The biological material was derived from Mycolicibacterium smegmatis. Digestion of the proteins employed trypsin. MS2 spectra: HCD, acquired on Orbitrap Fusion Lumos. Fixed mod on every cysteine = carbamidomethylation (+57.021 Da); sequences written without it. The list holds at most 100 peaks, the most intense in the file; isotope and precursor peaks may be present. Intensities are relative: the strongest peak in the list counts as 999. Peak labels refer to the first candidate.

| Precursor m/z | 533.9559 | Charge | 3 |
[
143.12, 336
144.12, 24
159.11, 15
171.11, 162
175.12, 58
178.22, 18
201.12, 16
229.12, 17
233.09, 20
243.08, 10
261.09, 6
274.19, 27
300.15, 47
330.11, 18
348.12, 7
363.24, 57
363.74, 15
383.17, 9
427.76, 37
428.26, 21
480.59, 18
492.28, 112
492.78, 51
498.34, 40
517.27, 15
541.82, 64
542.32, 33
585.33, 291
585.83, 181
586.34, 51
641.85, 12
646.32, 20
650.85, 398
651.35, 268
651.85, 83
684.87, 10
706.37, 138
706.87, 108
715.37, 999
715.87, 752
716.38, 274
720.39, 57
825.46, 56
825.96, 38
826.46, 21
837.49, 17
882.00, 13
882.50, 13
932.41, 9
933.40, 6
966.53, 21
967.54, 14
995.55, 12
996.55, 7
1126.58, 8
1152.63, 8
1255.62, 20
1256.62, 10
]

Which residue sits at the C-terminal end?
Arginine, i.e. R.

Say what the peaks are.
ion	m/z
y1 +R	175.12
y4 +PLL	498.34
y6^2 +AR	363.24
y7^2 +E	427.76
y8^2 +E	492.28
y9^2 +V	541.82
y10^2 +S	585.33
y11^2 +M	650.85
y12^2 +E	715.37
b2 +AV	171.11
b3 +E	300.15
y7-17	837.49
y8-17	966.53
y10-17	1152.63
y11-18^2	641.85
y12-18^2	706.37
a2	143.12
int(VE-28)	201.12
int(VE)	229.12
int(EM-28)	233.09
int(EM-18)	243.08
int(EM)	261.09
int(EMS-18)	330.11
int(EMS)	348.12
a2+i	144.12
y6^2+i	363.74
y7^2+i	428.26
y8^2+i	492.78
y9^2+i	542.32
y10^2+i	585.83
y10^2+2i	586.34
y11^2+i	651.35
y11^2+2i	651.85
y12-18^2+i	706.87
y12^2+i	715.87
y12^2+2i	716.38
y8-17+i	967.54

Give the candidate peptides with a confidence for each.
AVEMSVEEARPLLR
ID confidence: 0.99

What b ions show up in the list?
b2 and b3.

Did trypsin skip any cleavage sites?
No, none.